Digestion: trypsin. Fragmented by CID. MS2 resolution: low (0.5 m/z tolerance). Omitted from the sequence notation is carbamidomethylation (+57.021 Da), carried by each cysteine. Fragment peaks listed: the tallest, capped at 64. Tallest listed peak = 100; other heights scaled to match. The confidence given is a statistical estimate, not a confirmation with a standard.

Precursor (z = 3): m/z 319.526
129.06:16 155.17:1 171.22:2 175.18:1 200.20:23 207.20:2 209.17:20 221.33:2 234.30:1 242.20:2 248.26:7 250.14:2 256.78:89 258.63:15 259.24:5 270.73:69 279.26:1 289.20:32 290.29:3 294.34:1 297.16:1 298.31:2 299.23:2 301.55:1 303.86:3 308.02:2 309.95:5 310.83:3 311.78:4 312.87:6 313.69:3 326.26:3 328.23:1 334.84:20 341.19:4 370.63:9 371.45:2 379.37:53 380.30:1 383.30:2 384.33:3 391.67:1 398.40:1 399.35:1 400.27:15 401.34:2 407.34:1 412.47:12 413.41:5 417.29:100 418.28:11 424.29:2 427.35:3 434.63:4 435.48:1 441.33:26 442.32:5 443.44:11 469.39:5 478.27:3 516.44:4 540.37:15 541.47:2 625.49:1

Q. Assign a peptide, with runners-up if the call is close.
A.
1. AKLGAVQNR	99%

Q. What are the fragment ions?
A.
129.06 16 ?
155.17 1 ?
171.22 2 ?
175.18 1 ?
200.20 23 b2
207.20 2 ?
209.17 20 y3^2+
221.33 2 ?
234.30 1 ?
242.20 2 ?
248.26 7 ?
250.14 2 ?
256.78 89 ?
258.63 15 y4^2+
259.24 5 ?
270.73 69 b6^2+
279.26 1 ?
289.20 32 y2
290.29 3 ?
294.34 1 ?
297.16 1 ?
298.31 2 ?
299.23 2 ?
301.55 1 ?
303.86 3 ?
308.02 2 ?
309.95 5 ?
310.83 3 ?
311.78 4 ?
312.87 6 ?
313.69 3 ?
326.26 3 ?
328.23 1 ?
334.84 20 b7^2+
341.19 4 ?
370.63 9 ?
371.45 2 ?
379.37 53 y7^2+
380.30 1 ?
383.30 2 ?
384.33 3 ?
391.67 1 ?
398.40 1 ?
399.35 1 ?
400.27 15 y3-17
401.34 2 y3-17 isotope
407.34 1 ?
412.47 12 ?
413.41 5 ?
417.29 100 y3
418.28 11 y3 isotope
424.29 2 ?
427.35 3 ?
434.63 4 ?
435.48 1 ?
441.33 26 b5
442.32 5 b5 isotope
443.44 11 y8^2+
469.39 5 ?
478.27 3 ?
516.44 4 y4
540.37 15 b6
541.47 2 b6 isotope
625.49 1 ?

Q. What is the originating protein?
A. Putative flagellin YvzB (yvzB, O34366), residues 89 to 97 (other genes whose proteins hold it: 1).